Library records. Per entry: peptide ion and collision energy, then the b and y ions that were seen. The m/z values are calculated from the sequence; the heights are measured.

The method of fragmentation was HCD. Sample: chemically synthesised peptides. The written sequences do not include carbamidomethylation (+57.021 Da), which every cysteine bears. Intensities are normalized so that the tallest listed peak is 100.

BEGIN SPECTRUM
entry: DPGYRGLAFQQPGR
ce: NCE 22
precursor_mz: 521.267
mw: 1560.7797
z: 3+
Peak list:
peak 165.1002 / 11 [y3²⁺]
peak 175.1190 / 3 [y1]
peak 213.0870 / 13 [b2]
peak 229.1295 / 3 [y4²⁺]
peak 270.1085 / 5 [b3]
peak 293.1588 / 15 [y5²⁺]
peak 295.1401 / 1 [b5²⁺]
peak 329.1932 / 93 [y3]
peak 366.6930 / 26 [y6²⁺]
peak 380.1928 / 13 [b7²⁺]
peak 402.2116 / 6 [y7²⁺]
peak 415.7114 / 35 [b8²⁺]
peak 433.1718 / 1 [b4]
peak 457.2518 / 65 [y4]
peak 489.2456 / 45 [b9²⁺]
peak 553.2749 / 55 [b10²⁺]
peak 565.3149 / 12 [y10²⁺]
peak 585.3104 / 57 [y5]
peak 617.3042 / 38 [b11²⁺]
peak 646.8466 / 16 [y11²⁺]
peak 675.3573 / 100 [y12²⁺]
peak 723.8837 / 5 [y13²⁺]
peak 732.3787 / 24 [y6]
peak 759.3784 / 13 [b7]
peak 803.4158 / 12 [y7]
peak 830.4155 / 50 [b8]
peak 977.4839 / 27 [b9]
peak 1105.5425 / 10 [b10]
peak 1233.6011 / 4 [b11]
END SPECTRUM

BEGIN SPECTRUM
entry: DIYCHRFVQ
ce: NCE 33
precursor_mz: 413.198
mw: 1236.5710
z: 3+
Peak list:
peak 147.0764 / 100 [y1]
peak 229.1183 / 24 [b2]
peak 246.1448 / 10 [y2]
peak 343.6903 / 28 [y5²⁺]
peak 423.1898 / 10 [b6²⁺]
peak 423.7056 / 41 [y6²⁺]
peak 496.7240 / 21 [b7²⁺]
peak 505.2373 / 41 [y7²⁺]
peak 549.3143 / 21 [y4]
peak 686.3733 / 62 [y5]
peak 846.4039 / 21 [y6]
END SPECTRUM

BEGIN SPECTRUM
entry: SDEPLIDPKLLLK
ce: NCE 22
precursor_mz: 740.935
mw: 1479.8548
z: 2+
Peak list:
peak 147.1128 / 6 [y1]
peak 203.0663 / 7 [b2]
peak 260.1969 / 5 [y2]
peak 332.1089 / 9 [b3]
peak 373.2809 / 2 [y3]
peak 429.1616 / 4 [b4]
peak 486.3650 / 1 [y4]
peak 542.2457 / 9 [b5]
peak 575.3839 / 100 [y10²⁺]
peak 639.9052 / 31 [y11²⁺]
peak 655.3297 / 13 [b6]
peak 667.8820 / 2 [b12²⁺]
peak 697.4187 / 2 [y12²⁺]
peak 711.5127 / 33 [y6]
peak 770.3567 / 16 [b7]
peak 826.5397 / 25 [y7]
peak 939.6237 / 11 [y8]
peak 1052.7078 / 4 [y9]
peak 1108.5885 / 2 [b10]
peak 1149.7605 / 15 [y10]
peak 1221.6725 / 3 [b11]
peak 1334.7566 / 5 [b12]
END SPECTRUM

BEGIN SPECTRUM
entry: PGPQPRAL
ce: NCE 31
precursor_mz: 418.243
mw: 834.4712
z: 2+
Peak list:
peak 132.1019 / 1 [y1]
peak 155.0815 / 17 [b2]
peak 252.1343 / 1 [b3]
peak 317.1770 / 2 [b6²⁺]
peak 341.2057 / 21 [y6²⁺]
peak 359.2401 / 2 [y3]
peak 369.7165 / 3 [y7²⁺]
peak 380.1928 / 4 [b4]
peak 456.2929 / 75 [y4]
peak 584.3515 / 17 [y5]
peak 681.4042 / 38 [y6]
peak 738.4257 / 100 [y7]
END SPECTRUM

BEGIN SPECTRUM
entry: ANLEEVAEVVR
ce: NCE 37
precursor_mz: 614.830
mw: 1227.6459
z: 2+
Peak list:
peak 175.1190 / 26 [y1]
peak 186.0873 / 100 [b2]
peak 274.1874 / 8 [y2]
peak 299.1714 / 17 [b3]
peak 373.2558 / 20 [y3]
peak 428.2140 / 3 [b4]
peak 502.2984 / 17 [y4]
peak 557.2566 / 2 [b5]
peak 573.3355 / 64 [y5]
peak 672.4039 / 59 [y6]
peak 801.4465 / 90 [y7]
peak 930.4891 / 77 [y8]
peak 1043.5731 / 30 [y9]
END SPECTRUM

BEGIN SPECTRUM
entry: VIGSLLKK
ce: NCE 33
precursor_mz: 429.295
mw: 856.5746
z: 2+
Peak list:
peak 147.1128 / 6 [y1]
peak 213.1598 / 17 [b2]
peak 270.1812 / 2 [b3]
peak 275.2078 / 23 [y2]
peak 323.2183 / 1 [y6²⁺]
peak 379.7604 / 8 [y7²⁺]
peak 388.2918 / 8 [y3]
peak 501.3759 / 3 [y4]
peak 588.4079 / 5 [y5]
peak 645.4294 / 100 [y6]
peak 758.5134 / 23 [y7]
END SPECTRUM

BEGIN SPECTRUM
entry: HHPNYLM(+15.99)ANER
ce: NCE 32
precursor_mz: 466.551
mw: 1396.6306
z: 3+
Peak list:
peak 175.1190 / 18 [y1]
peak 243.6140 / 31 [b4²⁺]
peak 275.1251 / 100 [b2]
peak 304.1616 / 6 [y2]
peak 318.6421 / 3 [y5²⁺]
peak 325.1457 / 32 [b5²⁺]
peak 381.6877 / 7 [b6²⁺]
peak 418.2045 / 20 [y3]
peak 455.2054 / 4 [b7²⁺]
peak 486.2208 / 45 [b4]
peak 489.2416 / 78 [y4]
peak 562.2637 / 1 [y9²⁺]
peak 636.2770 / 71 [y5]
peak 649.2841 / 62 [b5]
peak 749.3610 / 11 [y6]
peak 762.3682 / 12 [b6]
peak 909.4036 / 1 [b7]
peak 912.4244 / 2 [y7]
peak 1026.4673 / 1 [y8]
END SPECTRUM